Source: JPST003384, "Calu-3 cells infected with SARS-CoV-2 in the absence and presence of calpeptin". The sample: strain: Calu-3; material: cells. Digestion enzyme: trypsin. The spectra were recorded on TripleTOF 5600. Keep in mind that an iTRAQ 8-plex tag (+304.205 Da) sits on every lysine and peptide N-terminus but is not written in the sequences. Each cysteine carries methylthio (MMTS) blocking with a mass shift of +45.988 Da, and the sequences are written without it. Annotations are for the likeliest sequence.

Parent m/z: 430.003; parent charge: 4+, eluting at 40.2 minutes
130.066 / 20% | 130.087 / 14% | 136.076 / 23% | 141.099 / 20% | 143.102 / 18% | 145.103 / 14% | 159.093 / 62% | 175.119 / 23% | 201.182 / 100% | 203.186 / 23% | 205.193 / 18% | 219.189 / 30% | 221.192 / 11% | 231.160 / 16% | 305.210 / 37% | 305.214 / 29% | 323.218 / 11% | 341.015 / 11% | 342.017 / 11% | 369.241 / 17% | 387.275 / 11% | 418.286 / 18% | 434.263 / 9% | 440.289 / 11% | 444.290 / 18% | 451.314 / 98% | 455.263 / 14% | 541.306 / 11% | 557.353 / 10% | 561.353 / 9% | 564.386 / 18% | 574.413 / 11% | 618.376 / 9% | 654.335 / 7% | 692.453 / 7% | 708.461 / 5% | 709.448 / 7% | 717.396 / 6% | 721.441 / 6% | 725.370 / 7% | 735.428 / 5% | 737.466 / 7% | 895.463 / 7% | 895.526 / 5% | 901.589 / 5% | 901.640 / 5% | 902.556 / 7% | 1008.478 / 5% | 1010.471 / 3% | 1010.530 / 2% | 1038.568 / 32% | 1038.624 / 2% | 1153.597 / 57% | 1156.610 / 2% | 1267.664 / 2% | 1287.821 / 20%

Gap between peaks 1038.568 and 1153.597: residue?
Between the peaks lies a gap of 115.029, matching aspartate (D), for which the residue mass is 115.027.

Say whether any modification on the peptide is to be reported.
No reportable modification.

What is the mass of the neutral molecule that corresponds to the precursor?
Taking the proton mass 1.00728 off the m/z and then multiplying by 4 gives 1715.983 Da.

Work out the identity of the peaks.
451.314 y1, 159.093 imm. W, 1153.597 b6, 1038.568 b5, 305.214 tag ion, 136.076 imm. Y, 369.241 b3²⁺, 231.160 b1²⁺, 737.466 b3

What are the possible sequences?
RLYWDDLK - 0.95

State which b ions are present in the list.
b1, b3, b5 and b6.